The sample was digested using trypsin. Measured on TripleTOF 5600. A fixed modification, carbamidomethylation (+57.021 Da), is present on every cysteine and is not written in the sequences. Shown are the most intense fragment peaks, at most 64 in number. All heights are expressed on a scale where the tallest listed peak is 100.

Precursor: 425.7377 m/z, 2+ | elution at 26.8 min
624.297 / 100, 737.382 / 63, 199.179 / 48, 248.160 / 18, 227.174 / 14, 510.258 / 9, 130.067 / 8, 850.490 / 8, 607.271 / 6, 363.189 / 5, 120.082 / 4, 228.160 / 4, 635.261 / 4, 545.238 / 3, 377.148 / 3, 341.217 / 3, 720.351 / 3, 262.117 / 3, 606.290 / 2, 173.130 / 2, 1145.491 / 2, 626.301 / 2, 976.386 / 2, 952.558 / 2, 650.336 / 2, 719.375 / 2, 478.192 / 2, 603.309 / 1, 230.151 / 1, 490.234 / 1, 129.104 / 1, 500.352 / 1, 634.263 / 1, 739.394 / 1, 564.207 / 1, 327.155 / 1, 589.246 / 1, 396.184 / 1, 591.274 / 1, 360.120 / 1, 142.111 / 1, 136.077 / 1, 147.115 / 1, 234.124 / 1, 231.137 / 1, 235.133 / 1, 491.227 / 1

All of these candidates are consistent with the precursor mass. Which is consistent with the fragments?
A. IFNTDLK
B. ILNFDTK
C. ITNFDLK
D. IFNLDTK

B; ILNFDTK.

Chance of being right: 99%
Ion assignments:
| m/z | ion |
|---|---|
| 624.30 | y5 |
| 737.38 | y6 |
| 199.18 | a2 |
| 248.16 | y2 |
| 227.17 | b2 |
| 510.26 | y4 |
| 607.27 | y5-NH3 |
| 363.19 | y3 |
| 120.08 | immonium F |
| 377.15 | internal NFD |
| 341.22 | b3 |
| 720.35 | y6-NH3 |
| 262.12 | internal NF |
| 606.29 | y5-H2O |
| 719.38 | y6-H2O |
| 478.19 | internal NFDT |
| 603.31 | b5 |
| 230.15 | y2-H2O |
| 129.10 | y1-H2O |
| 147.12 | y1 |
| 234.12 | internal NF-CO |
| 231.14 | y2-NH3 |